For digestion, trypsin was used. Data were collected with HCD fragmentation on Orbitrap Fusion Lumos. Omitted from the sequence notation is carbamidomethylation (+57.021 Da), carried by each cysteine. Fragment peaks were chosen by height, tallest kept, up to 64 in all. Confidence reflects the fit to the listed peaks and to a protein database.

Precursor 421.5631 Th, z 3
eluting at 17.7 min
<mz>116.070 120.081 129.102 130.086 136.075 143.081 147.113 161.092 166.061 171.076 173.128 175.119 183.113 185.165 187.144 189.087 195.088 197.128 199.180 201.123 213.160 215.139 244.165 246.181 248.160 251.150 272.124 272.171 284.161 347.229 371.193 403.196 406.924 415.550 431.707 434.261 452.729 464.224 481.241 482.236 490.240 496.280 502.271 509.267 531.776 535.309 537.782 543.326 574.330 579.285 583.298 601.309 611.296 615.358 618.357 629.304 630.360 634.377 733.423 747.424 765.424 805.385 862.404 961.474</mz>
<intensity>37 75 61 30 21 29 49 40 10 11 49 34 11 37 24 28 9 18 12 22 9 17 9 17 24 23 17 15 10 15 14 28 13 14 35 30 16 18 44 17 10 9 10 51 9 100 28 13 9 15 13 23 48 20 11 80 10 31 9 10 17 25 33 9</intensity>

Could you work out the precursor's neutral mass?
Subtract 1.00728 from the m/z and multiply the result by 3: 1261.667 Da.

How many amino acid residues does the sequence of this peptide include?
12 amino acid residues.

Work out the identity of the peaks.
147.113 is y1 +K, 246.181 is y2 +V, 347.229 is y3 +T, 434.261 is y4 +S, 535.309 is y5 +T, 634.377 is y6 +V, 251.150 is b2 +IH, 482.236 is b5 +GSS, 629.304 is b6 +F, 129.102 is y1-H2O, 130.086 is y1-NH3, 464.224 is b5-H2O, 611.296 is b6-H2O, 601.309 is a6, 120.081 is Imm-F

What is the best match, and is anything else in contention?
IHGSSFVTSTVK (high, 99%)